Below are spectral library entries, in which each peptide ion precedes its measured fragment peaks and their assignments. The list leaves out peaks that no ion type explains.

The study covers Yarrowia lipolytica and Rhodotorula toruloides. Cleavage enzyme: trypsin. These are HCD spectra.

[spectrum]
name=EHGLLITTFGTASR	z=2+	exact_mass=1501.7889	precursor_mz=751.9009
    120.081   0.12 = F immonium
    249.097   0.22 = b2-H2O
    267.107   0.43 = b2
    324.130   0.33 = b3
    419.204   0.22 = b4-H2O
    532.288   0.28 = b5-H2O
    550.299   0.27 = b5
    739.372   0.26 = y7
    742.899   0.42 = precursor-H2O(2+)
    840.421   0.69 = y8
    953.503   0.76 = y9
    1066.588   0.67 = y10
    1236.693   1.00 = y12
Estimated probability: 0.99

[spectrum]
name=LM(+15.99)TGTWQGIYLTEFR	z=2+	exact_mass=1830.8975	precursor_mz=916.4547
    175.118   0.13 = y1
    261.125   0.22 = b2
    322.186   0.17 = y2
    362.172   0.23 = b3
    451.230   0.18 = y3
    552.280   0.33 = y4
    665.365   0.26 = y5
    688.306   0.23 = b6-H2O
    828.423   0.81 = y6
    907.449   0.58 = precursor-H2O(2+)
    998.530   1.00 = y8
    1126.587   0.71 = y9
    1312.664   0.73 = y10
    1470.718   0.30 = y12
    1571.782   0.63 = y13
Estimated probability: 0.99

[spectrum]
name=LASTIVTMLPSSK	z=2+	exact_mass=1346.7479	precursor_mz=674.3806
    157.133   0.22 = a2
    185.128   0.24 = b2
    187.144   0.05 = int. TI-CO
    215.139   0.11 = int. TI
    234.144   0.05 = y2
    272.161   0.07 = b3
    284.160   0.10 = int. STI-H2O
    302.170   0.04 = int. STI
    321.176   0.04 = y3
    355.197   0.24 = b4-H2O
    373.208   0.12 = b4
    400.218   0.05 = y4-H2O
    418.230   0.74 = y4
    458.298   0.08 = a5
    468.282   0.10 = b5-H2O
    486.292   0.05 = b5
    531.314   0.16 = y5
    567.351   0.03 = b6-H2O
    573.315   0.04 = y11-H2O(2+)
    662.354   0.21 = y6
    763.402   0.57 = y7
    844.457   0.04 = y8-H2O
    862.470   1.00 = y8
    975.554   0.26 = y9
    1076.600   0.11 = y10
    1163.631   0.26 = y11
Estimated probability: 0.99

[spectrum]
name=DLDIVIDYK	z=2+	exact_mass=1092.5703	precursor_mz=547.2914
    129.102   0.04 = y1-H2O
    130.086   0.02 = y1-NH3
    136.075   0.05 = Y immonium
    147.112   0.06 = y1
    201.123   1.00 = a2
    229.118   0.29 = b2
    310.176   0.21 = y2
    328.187   0.12 = int. DIV
    344.145   0.35 = b3
    425.203   0.13 = y3
    429.237   0.04 = a4
    457.229   0.06 = b4
    538.287   0.20 = y4
    556.296   0.05 = b5
    637.355   0.42 = y5
    750.439   0.22 = y6
    847.451   0.03 = y7-H2O
    865.465   0.83 = y7
Estimated probability: 0.99

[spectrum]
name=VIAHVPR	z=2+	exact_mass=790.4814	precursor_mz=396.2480
    110.070   0.06 = H immonium
    175.118   0.05 = y1
    181.107   0.03 = int. AH-CO
    185.164   0.51 = a2
    209.102   0.13 = int. AH
    209.139   0.02 = int. HV-CO
    213.159   0.17 = b2
    237.133   0.03 = int. HV
    254.160   0.01 = y2-H2O
    254.652   0.41 = y4(2+)
    255.145   0.05 = y2-NH3
    272.171   0.20 = y2
    284.196   0.01 = b3
    290.171   0.48 = y5(2+)
    308.171   0.10 = int. AHV
    322.186   0.02 = int. IAH
    346.713   0.22 = y6(2+)
    354.212   0.02 = y3-NH3
    371.239   0.23 = y3
    393.260   0.03 = a4
    421.255   0.04 = b4
    508.299   0.28 = y4
    520.323   0.02 = b5
    562.310   0.02 = y5-NH3
    579.336   1.00 = y5
    692.420   0.10 = y6
Estimated probability: 0.99